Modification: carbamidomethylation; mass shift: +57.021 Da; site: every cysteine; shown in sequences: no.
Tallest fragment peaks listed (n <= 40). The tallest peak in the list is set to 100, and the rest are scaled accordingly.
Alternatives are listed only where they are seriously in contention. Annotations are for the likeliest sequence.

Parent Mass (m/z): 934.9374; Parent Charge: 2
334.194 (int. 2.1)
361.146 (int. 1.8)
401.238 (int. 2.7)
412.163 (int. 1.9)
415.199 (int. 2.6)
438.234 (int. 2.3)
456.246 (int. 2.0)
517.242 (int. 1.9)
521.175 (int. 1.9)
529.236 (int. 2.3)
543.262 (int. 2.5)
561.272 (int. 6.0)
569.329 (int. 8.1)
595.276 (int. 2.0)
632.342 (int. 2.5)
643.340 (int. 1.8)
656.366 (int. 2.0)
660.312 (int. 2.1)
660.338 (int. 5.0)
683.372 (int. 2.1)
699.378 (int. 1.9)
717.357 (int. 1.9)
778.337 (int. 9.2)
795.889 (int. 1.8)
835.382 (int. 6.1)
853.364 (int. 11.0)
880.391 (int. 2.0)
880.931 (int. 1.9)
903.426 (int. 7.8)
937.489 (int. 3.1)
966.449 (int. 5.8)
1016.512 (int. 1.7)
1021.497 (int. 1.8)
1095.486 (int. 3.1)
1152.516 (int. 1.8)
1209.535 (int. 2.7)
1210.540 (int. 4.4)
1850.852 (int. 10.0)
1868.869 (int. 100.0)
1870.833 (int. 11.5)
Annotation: 853.364 = y7 | 966.449 = y8 +I | 1095.486 = y9 +E | 1152.516 = y10 +G | 1209.535 = y11 +G | 778.337 = y14^2 +SCV | 401.238 = b4 | 561.272 = b5 +C | 660.338 = b6 +V | 717.357 = b7 +G | 903.426 = b9 +GE | 1016.512 = b10 +I | 543.262 = b5-H2O | 632.342 = a6 | 1868.869 = precursor
Suggested sequence: LSLSCVGGEIEDEFSAR (secure)
Mods: only the fixed ones | Chemical formula: C78H125N21O30S | Calculated monoisotopic mass: 1867.8622 Da | Mass error: -1.0 ppm | Explained intensity: 67% | Backbone bonds with an ion: 8 of 16 | Protein match: Triacylglycerol lipase 4 (TGL4, P36165) | Protein positions: 506-522 | Organism: Saccharomyces cerevisiae | Measured neutral mass: 1867.860 Da | Order not shown by the fragments: L1-L3, E11-R17

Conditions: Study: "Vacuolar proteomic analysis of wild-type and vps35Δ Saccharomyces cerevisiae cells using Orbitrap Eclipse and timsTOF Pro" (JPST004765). The sample is from Saccharomyces cerevisiae. Vacuoles isolated from stationary-phase yeast cells; label-free LC-MS/MS acquired on Orbitrap Eclipse and timsTOF Pro for cross-validation. Sample conditions: strain: BY4741; material: isolated vacuoles; genotype: vps35 deletion; time: stationary phase. Enzyme: trypsin.